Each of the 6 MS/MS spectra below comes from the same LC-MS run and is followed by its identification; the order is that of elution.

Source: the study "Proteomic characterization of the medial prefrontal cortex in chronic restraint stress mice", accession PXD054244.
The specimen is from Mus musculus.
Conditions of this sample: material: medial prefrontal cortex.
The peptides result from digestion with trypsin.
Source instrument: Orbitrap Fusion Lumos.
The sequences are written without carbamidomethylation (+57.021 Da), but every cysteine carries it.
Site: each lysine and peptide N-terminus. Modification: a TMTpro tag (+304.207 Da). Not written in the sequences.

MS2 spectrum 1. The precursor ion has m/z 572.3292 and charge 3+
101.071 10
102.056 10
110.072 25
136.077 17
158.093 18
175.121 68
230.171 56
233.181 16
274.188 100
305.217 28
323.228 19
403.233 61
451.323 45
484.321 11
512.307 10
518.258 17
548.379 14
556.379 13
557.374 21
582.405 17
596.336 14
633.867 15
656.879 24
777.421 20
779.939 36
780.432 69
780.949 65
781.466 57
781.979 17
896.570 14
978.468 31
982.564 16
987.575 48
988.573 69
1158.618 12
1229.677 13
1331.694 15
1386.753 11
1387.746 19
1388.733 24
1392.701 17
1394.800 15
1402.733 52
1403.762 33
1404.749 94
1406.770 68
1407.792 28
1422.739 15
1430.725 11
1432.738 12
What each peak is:
175.121: y1
274.188: y2
403.233: y3
518.258: y4
978.468: y8
484.321: b3++
656.879: b6++
158.093: y1-NH3
102.056: imm. E
305.217: cleaved tag
Best candidate: KMVTEDEVR
Confidence: 99%
Alternatives: none close

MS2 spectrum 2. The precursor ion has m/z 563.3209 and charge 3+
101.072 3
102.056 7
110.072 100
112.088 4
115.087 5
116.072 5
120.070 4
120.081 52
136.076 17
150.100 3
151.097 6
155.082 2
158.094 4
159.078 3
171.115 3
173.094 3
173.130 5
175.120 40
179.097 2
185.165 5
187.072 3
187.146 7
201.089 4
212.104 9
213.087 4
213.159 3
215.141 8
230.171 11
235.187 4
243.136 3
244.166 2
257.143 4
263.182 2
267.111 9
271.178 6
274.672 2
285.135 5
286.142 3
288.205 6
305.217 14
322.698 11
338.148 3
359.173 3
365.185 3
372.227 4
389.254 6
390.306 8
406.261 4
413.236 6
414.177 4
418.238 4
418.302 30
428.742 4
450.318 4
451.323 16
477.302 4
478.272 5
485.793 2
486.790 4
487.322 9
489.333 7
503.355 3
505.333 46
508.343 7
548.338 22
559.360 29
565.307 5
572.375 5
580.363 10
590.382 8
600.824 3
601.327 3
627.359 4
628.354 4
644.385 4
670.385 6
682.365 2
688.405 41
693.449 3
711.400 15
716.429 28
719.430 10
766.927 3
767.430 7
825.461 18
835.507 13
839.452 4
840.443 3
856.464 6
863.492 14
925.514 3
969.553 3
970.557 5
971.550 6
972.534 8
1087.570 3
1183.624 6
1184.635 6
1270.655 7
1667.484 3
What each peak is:
175.120: y1
288.205: y2
389.254: y3
559.360: y5
688.405: y6
825.461: y7
413.236: y7++
972.534: y8
1183.624: y10
1270.655: y11
418.302: b1
505.333: b2
716.429: b4
863.492: b5
565.307: b7++
600.824: b8++
158.094: y1-NH3
271.178: y2-NH3
372.227: y3-NH3
670.385: y6-H2O
487.322: b2-H2O
390.306: a1
835.507: a5
171.115: internal AV
173.094: internal EA-CO
187.146: internal TL-CO
201.089: internal EA
212.104: internal PN
215.141: internal TL
257.143: internal FH-CO
267.111: internal HE
285.135: internal FH
338.148: internal HEA
359.173: internal PNF
414.177: internal FHE
102.056: imm. E
110.072: imm. H
112.088: imm. R-NH3
120.081: imm. F
305.217: cleaved tag
601.327: b8++ M+1
1184.635: y10 M+1
Best candidate: LSPNFHEAVTLR
Confidence: 99%
Alternatives: none close

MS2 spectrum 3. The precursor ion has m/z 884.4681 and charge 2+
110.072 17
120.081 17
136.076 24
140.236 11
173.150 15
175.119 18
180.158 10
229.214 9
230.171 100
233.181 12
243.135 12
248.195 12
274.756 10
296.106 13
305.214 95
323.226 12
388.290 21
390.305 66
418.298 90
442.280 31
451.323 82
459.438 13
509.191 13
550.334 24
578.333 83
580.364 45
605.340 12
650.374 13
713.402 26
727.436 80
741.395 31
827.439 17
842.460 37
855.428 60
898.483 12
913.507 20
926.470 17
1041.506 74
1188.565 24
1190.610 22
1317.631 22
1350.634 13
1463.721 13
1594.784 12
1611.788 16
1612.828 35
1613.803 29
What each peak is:
451.323: y1
580.364: y2
727.436: y3
842.460: y4
913.507: y5
1190.610: y7
1350.634: y8
418.298: b1
578.333: b2
741.395: b3
855.428: b4
926.470: b5
1041.506: b6
1188.565: b7
1317.631: b8
390.305: a1
550.334: a2
713.402: a3
827.439: a4
898.483: a5
120.081: imm. F
136.076: imm. Y
305.214: cleaved tag
Best candidate: LCYNADFEK
Confidence: 99%
Alternatives: none close

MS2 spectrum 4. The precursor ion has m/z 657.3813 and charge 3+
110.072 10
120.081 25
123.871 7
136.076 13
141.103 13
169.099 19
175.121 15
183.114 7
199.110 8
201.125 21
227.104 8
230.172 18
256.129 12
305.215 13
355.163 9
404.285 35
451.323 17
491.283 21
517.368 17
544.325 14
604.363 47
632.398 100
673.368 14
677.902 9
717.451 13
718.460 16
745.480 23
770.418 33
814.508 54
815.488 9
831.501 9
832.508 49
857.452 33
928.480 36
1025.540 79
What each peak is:
175.121: y1
544.325: y4
673.368: y5
770.418: y6
857.452: y7
928.480: y8
1025.540: y9
404.285: b1
517.368: b2
632.398: b3
745.480: b4
832.508: b5
814.508: b5-H2O
141.103: internal PA-CO
169.099: internal PA
183.114: internal IS-H2O
199.110: internal PE-CO
201.125: internal IS
227.104: internal PE
256.129: internal PAS
355.163: internal PEQ
305.215: cleaved tag
Best candidate: VLDISIPASPEQIQR
Confidence: 99%
Alternatives: none close

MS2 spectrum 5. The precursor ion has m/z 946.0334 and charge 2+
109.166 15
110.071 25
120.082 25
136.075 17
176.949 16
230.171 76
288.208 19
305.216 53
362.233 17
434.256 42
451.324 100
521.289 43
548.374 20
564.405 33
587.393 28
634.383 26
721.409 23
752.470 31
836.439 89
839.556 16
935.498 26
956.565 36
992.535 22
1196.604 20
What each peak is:
451.324: y1
564.405: y2
752.470: y4
956.565: y6
434.256: b1
521.289: b2
634.383: b3
721.409: b4
836.439: b5
935.498: b6
992.535: b7
1196.604: b9
120.082: imm. F
305.216: cleaved tag
Best candidate: ESISDVGFGMLK
Confidence: 99%
Alternatives: none close

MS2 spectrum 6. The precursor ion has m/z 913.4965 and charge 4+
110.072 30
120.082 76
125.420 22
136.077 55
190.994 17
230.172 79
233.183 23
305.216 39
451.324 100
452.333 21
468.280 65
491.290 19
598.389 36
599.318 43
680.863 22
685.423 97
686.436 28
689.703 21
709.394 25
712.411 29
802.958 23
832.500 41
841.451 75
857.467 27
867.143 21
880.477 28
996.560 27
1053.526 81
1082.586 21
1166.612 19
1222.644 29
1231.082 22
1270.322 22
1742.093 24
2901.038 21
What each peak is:
451.324: y1
598.389: y2
685.423: y3
832.500: y4
1082.586: y6
468.280: b1
599.318: b2
712.411: b3
841.451: b4
1053.526: b6
857.467: internal PDPDK
120.082: imm. F
136.077: imm. Y
305.216: cleaved tag
Best candidate: YMLEPDPDKRPDIYQVSYFSFK
Confidence: 90%
Alternatives: none close